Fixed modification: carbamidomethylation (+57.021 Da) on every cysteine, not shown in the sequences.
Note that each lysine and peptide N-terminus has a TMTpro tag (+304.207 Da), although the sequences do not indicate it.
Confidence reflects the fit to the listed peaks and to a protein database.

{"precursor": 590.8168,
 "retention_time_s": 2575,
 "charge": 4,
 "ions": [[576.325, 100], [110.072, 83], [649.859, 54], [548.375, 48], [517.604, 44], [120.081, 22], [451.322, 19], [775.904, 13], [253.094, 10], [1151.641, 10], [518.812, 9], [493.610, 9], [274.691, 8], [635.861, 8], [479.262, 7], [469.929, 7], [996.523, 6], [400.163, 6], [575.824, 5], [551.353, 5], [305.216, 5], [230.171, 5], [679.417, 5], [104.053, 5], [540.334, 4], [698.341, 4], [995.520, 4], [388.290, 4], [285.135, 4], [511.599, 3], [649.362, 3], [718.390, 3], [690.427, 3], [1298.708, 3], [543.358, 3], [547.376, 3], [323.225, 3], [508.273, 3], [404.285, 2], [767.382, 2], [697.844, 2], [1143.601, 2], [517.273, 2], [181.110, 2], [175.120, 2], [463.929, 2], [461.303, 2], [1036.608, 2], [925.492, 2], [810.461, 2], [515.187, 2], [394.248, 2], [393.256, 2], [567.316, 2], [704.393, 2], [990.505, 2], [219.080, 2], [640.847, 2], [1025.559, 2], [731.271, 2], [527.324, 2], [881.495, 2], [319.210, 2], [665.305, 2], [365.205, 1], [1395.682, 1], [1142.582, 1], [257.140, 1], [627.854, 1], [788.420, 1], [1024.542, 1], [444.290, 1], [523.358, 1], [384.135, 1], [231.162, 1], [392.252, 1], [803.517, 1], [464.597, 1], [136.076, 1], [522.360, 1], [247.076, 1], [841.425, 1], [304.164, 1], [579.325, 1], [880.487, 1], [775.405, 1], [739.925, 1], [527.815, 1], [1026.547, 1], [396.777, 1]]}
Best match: RVFITDDFHDMMPK 99%
PTMs: only the fixed ones | Mass error: +2.8 ppm | Protein: Endoplasmin (Hsp90b1, P08113) | Neutral mass: 2359.238 Da | Stretches of unproven order: V2-D6
Ions assigned:
b7++	576.325
imm H	110.072
b8++	649.859
y2	548.375
b10+++	517.604
imm F	120.081
y1	451.322
b10++	775.904
int(HD)	253.094
b7	1151.641
b6++	518.812
y2++	274.691
b9+++	479.262
int(DFH)	400.163
tag ion	305.216
y3	679.417
imm M	104.053
int(FH)	285.135
b9++	718.390
b3-NH3	690.427
b8	1298.708
b2-NH3	543.358
b6	1036.608
y5	925.492
y4	810.461
int(DDFH)	515.187
b7-H2O++	567.316
int(DM-CO)	219.080
int(FH-CO)	257.140
int(HDM)	384.135
b1++	231.162
b4-NH3	803.517
int(DM)	247.076
b11++	841.425

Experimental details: Source species: Mus musculus. The sample: material: medial prefrontal cortex. Cleavage enzyme: trypsin. Measured on Orbitrap Fusion Lumos.